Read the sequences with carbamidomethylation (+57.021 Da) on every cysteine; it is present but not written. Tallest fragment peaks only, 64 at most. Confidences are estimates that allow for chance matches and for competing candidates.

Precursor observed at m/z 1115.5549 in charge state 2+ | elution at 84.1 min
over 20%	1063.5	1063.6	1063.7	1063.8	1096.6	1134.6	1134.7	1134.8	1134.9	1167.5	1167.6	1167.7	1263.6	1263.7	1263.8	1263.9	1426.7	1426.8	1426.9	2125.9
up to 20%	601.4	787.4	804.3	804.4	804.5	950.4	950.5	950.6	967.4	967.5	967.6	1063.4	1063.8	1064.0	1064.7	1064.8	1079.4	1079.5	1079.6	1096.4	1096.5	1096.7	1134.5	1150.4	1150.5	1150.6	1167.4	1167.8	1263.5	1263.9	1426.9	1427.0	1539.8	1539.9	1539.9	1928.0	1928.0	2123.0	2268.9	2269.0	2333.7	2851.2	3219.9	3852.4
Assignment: NNIDYALYEAPTTYGQIGVK (prob. 0.90)
Formula: C101H152N24O33
Calculated mass: 2229.0954 Da
Precursor error: -0.1 ppm
Intensity explained: 30%
Bonds covered: 7 of 19
Neutral mass: 2229.095 Da
Residues whose order the peaks leave open: N1-A6, P11-Y14, G15-I17, G18-K20
Peak labels:
ion	m/z
y10	1063.7
y11	1134.7
y12	1263.7
y13	1426.8
b10	1167.6
b9	1096.6
y14	1539.8
b9-NH3	1079.5
b10-NH3	1150.5
b7	804.3
b8	967.5
b8-NH3	950.5
b17	1928.0
b7-NH3	787.4
y6	601.4

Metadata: Organisms in this study: Mycoplasmoides genitalium G37 and Mycoplasma mycoides subsp. capri str. GM12. Experimental condition: strain: JCVI-Syn3A; material: membrane-enriched cell fraction; genotype: synthetic minimal genome; medium: SP4 medium with 3 mg/mL maltose; time: stationary phase; extract: trypsin/Lys-C digest, C18 cleanup. Protein cleavage by trypsin. Spectra were acquired on LTQ Orbitrap Velos Pro. Fragments were measured at unit resolution, so match them within 0.5 m/z.